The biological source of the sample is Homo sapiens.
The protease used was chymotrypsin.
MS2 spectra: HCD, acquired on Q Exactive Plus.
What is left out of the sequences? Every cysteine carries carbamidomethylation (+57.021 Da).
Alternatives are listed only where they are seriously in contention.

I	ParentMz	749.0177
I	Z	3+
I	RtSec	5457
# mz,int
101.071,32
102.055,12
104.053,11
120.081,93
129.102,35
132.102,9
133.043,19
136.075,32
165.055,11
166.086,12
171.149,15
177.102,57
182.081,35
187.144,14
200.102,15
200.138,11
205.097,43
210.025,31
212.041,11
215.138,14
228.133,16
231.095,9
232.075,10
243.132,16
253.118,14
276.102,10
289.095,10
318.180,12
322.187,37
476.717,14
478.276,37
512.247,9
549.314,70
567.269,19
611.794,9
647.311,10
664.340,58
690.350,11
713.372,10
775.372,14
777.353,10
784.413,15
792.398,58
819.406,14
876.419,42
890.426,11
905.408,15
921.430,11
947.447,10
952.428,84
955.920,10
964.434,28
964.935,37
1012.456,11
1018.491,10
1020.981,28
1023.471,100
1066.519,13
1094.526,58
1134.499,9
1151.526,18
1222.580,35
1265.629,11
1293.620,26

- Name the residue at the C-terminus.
  It is phenylalanine (F).

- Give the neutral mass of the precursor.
  2244.031 Da, the result of (m/z minus 1.00728) times 3.

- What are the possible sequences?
  GFLSERADFAQACQDAGVRF
Assignment confidence: very high, 99%

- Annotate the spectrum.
  120.081	imm(F)
952.428	y(8)
549.314	y(5)
1094.526	b(10)
792.398	y(7)
664.340	y(6)
177.102	a(2)
205.097	b(2)
876.419	b(8)
478.276	y(4)
322.187	y(2)
964.935	y(17)(2+) M+1
1222.580	b(11)
101.071	imm(Q)
1020.981	y(18)(2+)
964.434	y(17)(2+)
1293.620	b(12)
133.043	imm(C(cam))
1151.526	y(10)
228.133	internal-AGV
200.102	internal-AQ
775.372	y(7)-NH3
476.717	y(8)(2+)
102.055	imm(E)
318.180	b(3)
166.086	y(1)
1265.629	a(12)
690.350	b(6)
232.075	internal-AC
955.920	y(17)-NH3(2+)
647.311	b(12)(2+)
289.095	internal-CQ
611.794	b(11)(2+)
1134.499	y(10)-NH3
512.247	b(9)(2+)